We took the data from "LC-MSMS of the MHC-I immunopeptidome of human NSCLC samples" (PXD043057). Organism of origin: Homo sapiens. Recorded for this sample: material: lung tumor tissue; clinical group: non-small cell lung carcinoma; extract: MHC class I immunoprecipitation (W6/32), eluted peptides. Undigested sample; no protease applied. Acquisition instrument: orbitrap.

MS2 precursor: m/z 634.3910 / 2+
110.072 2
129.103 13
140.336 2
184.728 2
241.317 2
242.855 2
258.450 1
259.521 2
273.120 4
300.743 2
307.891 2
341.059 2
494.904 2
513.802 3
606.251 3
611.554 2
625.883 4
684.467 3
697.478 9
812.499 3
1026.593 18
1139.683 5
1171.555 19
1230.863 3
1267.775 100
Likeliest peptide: KLDVDAPRLLK
Match confidence: 0.90
Mods: none; Order not shown by the fragments: D3-V4, A6-K11
Ion assignments:
1267.775,precursor
1026.593,y9
129.103,y1-18
697.478,y6
1139.683,y10
625.883,precursor-17^2
812.499,y7
513.802,y9^2